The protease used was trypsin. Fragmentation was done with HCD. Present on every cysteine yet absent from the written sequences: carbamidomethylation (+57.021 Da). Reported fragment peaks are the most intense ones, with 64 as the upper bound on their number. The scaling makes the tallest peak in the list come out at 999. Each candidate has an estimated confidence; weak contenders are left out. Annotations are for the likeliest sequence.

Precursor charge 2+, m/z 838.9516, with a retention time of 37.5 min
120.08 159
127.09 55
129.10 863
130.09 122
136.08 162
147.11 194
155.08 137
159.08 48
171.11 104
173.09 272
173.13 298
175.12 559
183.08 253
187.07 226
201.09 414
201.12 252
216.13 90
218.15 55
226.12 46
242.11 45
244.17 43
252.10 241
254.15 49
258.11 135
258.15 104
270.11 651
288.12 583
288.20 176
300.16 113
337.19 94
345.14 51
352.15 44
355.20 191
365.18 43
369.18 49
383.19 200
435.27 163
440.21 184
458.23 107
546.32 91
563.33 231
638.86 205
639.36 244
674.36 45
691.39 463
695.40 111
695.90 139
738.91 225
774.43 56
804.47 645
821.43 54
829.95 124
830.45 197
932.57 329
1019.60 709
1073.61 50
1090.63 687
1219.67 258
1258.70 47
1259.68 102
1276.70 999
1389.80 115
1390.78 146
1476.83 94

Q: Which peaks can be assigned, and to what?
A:
| m/z | ion |
|---|---|
| 175.12 | y1 +R |
| 288.20 | y2 +L |
| 435.27 | y3 +F |
| 563.33 | y4 +Q |
| 691.39 | y5 +Q |
| 804.47 | y6 +L |
| 932.57 | y7 +K |
| 1019.60 | y8 +S |
| 1090.63 | y9 +A |
| 1219.67 | y10 +E |
| 1276.70 | y11 +G |
| 638.86 | y11++ |
| 1389.80 | y12 +L |
| 695.40 | y12++ |
| 1476.83 | y13 +S |
| 738.91 | y13++ |
| 774.43 | y14++ +A |
| 201.09 | b2 +EA |
| 288.12 | b3 +S |
| 458.23 | b5 +LG |
| 674.36 | y5-NH3 |
| 1073.61 | y9-NH3 |
| 1258.70 | y11-H2O |
| 1259.68 | y11-NH3 |
| 183.08 | b2-H2O |
| 270.11 | b3-H2O |
| 383.19 | b4-H2O |
| 440.21 | b5-H2O |
| 173.09 | a2 |
| 829.95 | p-H2O++ |
| 830.45 | p-NH3++ |
| 159.08 | AS internal |
| 171.11 | LG internal |
| 173.13 | SL-CO internal |
| 187.07 | GE internal |
| 201.12 | SL internal |
| 216.13 | SK internal |
| 258.11 | GEA internal |
| 258.15 | SLG internal |
| 300.16 | LGE internal |
| 345.14 | GEAS internal |
| 120.08 | imm(F) |
| 639.36 | y11++ iso1 |
| 695.90 | y12++ iso1 |

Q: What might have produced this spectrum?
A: EASLGEASKLQQFLR
How sure: confident